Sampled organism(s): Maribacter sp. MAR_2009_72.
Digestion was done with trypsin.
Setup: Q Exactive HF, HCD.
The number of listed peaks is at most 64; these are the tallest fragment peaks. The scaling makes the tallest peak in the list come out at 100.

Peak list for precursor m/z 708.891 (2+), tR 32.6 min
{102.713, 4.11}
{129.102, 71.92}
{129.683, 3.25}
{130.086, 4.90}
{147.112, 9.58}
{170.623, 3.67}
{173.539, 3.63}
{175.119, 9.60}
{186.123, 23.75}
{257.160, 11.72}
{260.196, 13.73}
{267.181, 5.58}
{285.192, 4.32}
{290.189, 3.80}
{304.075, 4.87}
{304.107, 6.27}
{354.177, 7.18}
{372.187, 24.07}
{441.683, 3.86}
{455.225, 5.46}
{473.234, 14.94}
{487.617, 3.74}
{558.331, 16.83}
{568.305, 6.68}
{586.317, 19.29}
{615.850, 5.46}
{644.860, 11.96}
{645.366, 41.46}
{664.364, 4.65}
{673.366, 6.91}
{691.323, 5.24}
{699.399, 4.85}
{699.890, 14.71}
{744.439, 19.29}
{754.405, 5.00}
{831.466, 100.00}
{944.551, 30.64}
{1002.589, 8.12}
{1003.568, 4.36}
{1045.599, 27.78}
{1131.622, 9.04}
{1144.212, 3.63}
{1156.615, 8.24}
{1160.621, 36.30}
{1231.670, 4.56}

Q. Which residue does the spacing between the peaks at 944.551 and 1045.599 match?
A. The gap comes to 101.048. The residue that fits is threonine (T), residue mass 101.048.

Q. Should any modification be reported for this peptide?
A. None.

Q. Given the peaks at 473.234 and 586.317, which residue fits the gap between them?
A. The step is 113.083; leucine or isoleucine (L/I) has residue mass 113.084 and matches it.

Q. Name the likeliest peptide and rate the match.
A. AGKDTISVSGNVLR (prob. 99%)

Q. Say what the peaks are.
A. 831.466 is y8+, 645.366 is y6+, 1160.621 is y11+, 944.551 is y9+, 1045.599 is y10+, 372.187 is b4+, 186.123 is internal GK, 586.317 is b6+, 744.439 is y7+, 558.331 is y5+, 473.234 is b5+, 699.890 is precursor-H2O++, 644.860 is y12++, 257.160 is b3+, 175.119 is y1+, 354.177 is b4-H2O+, 673.366 is y13++, 568.305 is b6-H2O+, 455.225 is b5-H2O+, 754.405 is b8-H2O+, 664.364 is y13-H2O++

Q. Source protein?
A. Isocitrate dehydrogenase [NADP] (V1I91_12675, A0ABU7IVR0, Maribacter cobaltidurans), residues 533 to 546.